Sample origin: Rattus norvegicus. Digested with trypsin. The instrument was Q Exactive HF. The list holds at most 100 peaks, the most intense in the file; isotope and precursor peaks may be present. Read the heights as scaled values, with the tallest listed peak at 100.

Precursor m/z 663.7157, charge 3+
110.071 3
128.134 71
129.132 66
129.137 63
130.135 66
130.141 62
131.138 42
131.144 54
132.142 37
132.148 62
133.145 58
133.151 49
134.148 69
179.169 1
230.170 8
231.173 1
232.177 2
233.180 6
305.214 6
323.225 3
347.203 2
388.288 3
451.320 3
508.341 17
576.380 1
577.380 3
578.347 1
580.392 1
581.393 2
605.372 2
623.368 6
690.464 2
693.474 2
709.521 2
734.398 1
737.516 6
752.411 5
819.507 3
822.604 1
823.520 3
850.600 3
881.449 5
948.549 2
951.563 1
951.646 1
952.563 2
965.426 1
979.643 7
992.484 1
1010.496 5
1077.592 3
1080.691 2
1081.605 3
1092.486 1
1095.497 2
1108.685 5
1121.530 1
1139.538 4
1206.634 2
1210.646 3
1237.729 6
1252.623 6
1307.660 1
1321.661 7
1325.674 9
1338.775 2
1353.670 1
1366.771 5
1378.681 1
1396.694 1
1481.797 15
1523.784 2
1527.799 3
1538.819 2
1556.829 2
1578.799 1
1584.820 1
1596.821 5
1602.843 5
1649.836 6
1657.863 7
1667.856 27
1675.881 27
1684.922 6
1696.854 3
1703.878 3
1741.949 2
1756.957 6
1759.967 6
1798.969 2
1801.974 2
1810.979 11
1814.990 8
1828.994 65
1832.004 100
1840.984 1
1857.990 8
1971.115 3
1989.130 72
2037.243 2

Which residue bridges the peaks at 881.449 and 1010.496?
They sit 129.047 apart, and that matches glutamate (E) (residue mass 129.043).

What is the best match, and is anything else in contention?
(tmtpro)-K(tmtpro)LEEEEDGK(tmtpro) (99%)

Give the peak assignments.
prec 1989.130
tag reporter 128.134
tag reporter 134.148
tag reporter 130.135
tag reporter 129.132
tag reporter 129.137
tag reporter 130.141
tag reporter 132.148
tag reporter 133.145
tag reporter 131.144
tag reporter 133.151
tag reporter 131.138
tag reporter 132.142
y2 508.341
b7 1481.797
b3 979.643
y8 1252.623
b1 737.516
b5 1237.729
intact tag 305.214
y3 623.368
b4 1108.685
y4 752.411
y6 1010.496
b6 1366.771
y5 881.449
y7 1139.538
y1 451.320
b2 850.600
b8 1538.819
a1 709.521
a6 1338.775
a4 1080.691
a3 951.646
y6-H2O 992.484
y7-H2O 1121.530
y4-H2O 734.398
a2 822.604